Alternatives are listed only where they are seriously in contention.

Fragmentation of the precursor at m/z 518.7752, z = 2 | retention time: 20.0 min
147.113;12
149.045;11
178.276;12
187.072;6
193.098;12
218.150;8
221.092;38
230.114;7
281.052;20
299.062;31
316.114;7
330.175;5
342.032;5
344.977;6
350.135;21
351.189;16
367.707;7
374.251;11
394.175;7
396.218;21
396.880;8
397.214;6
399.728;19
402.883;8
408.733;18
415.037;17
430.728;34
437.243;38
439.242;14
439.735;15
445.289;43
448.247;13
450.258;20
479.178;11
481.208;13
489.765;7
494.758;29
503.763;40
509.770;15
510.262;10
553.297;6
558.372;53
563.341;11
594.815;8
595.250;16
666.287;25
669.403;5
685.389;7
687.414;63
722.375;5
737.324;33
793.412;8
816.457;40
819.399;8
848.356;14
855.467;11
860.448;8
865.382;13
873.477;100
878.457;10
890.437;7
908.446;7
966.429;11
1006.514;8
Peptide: YGEELARAK (confident, 99%)
Elemental formula: C45H73N13O15
Calculated monoisotopic mass: 1035.5349 Da
Error: +0.9 ppm
Explained intensity: 50%
Precursor neutral mass: 1035.536 Da
Assigned peaks: 147.113 = y1, 187.072 = int(GE), 193.098 = a2, 218.150 = y2, 221.092 = b2, 316.114 = int(GEE), 350.135 = b3, 374.251 = y3, 399.728 = y7-H2O(2+), 408.733 = y7(2+), 437.243 = y8(2+), 445.289 = y4, 479.178 = b4, 509.770 = precursor-H2O(2+), 510.262 = precursor-NH3(2+), 558.372 = y5, 669.403 = y6-H2O, 687.414 = y6, 816.457 = y7, 819.399 = b7, 855.467 = y8-H2O, 873.477 = y8, 890.437 = b8

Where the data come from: Species in the dataset: Homo sapiens and Mus musculus. Peptides were generated by digestion with trypsin. Setup: Orbitrap Fusion Lumos, HCD.